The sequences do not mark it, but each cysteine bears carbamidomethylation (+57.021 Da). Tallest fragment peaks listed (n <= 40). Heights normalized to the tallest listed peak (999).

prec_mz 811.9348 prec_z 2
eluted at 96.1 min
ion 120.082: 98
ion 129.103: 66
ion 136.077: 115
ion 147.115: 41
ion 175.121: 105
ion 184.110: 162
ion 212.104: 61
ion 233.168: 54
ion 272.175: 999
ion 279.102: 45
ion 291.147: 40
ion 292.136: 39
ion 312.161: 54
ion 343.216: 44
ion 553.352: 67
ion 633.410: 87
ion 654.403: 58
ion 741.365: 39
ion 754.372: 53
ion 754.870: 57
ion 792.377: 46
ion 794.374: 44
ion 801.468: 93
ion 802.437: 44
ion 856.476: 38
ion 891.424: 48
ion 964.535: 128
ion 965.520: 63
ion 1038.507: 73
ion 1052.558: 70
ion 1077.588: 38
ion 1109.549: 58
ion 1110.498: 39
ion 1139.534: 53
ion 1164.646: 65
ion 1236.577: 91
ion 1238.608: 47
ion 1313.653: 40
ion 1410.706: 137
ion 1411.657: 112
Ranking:
#1 ESLESLYFTPIPAR, confident, 98%
Mass error: +12.2 ppm | Share of listed intensity explained: 23% | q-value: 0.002 | Protein: Nuclear mitotic apparatus protein 1 (NUMA1, Q14980) | Neutral mass: 1621.855 Da | Peptide ends: one end was not made by the enzyme | Stretches of unproven order: E1-E4, S5-L6, P10-I11, P12-A13
Matched peaks: Imm-F at 120.082, Imm-Y at 136.077, y1 at 175.121, b3-18 at 312.161, y3 at 343.216, y5 at 553.352, y6 at 654.403, y7 at 801.468, y8 at 964.535, y10 at 1164.646

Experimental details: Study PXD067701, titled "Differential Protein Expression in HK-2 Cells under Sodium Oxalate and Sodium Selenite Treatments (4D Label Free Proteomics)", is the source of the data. Species of origin: Homo sapiens. The proteins underwent trypsin digestion. The peptide ions were fragmented by HCD; the mass spectrometer was Q Exactive.